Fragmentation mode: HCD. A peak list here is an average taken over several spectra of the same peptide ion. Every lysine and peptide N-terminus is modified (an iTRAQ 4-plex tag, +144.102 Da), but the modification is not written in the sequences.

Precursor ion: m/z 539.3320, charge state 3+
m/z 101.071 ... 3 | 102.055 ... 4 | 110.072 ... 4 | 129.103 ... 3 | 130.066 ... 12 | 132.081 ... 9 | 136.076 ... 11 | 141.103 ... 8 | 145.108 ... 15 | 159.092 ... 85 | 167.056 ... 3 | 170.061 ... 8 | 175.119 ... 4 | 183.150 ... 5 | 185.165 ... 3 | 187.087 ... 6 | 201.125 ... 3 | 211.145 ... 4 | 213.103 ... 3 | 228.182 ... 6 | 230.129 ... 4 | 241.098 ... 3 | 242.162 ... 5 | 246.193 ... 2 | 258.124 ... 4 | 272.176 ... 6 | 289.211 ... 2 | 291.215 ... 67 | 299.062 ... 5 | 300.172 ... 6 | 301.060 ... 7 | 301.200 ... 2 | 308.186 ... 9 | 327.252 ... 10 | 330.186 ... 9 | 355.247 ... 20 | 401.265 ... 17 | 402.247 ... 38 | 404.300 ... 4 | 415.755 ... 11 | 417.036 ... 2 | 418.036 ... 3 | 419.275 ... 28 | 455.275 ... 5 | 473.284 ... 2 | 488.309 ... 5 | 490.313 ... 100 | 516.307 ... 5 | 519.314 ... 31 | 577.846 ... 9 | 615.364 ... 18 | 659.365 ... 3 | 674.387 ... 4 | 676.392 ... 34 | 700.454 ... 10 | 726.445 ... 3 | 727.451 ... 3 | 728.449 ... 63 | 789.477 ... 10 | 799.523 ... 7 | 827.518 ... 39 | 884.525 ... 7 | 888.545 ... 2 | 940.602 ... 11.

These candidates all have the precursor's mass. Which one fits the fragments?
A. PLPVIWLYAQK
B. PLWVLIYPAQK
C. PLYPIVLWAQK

C. Ion matches (b and y): 5 for A, 5 for B and 12 for C.

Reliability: confident
Marked peaks: [(291.22, "y1"), (419.28, "y2"), (490.31, "y3"), (676.39, "y4"), (789.48, "y5"), (888.55, "y6"), (242.16, "b1"), (355.25, "b2"), (615.36, "b4"), (728.45, "b5"), (827.52, "b6"), (940.60, "b7"), (401.27, "y2-18"), (402.25, "y2-17"), (473.28, "y3-17"), (659.37, "y4-17"), (330.19, "y4-17^2"), (327.25, "a2"), (700.45, "a5"), (799.52, "a6"), (183.15, "internal-PI-28"), (211.15, "internal-PI"), (230.13, "internal-WA-28"), (258.12, "internal-WA"), (272.18, "internal-LW-28"), (300.17, "internal-LW"), (101.07, "Q immonium"), (136.08, "Y immonium"), (159.09, "W immonium"), (145.11, "intact tag")]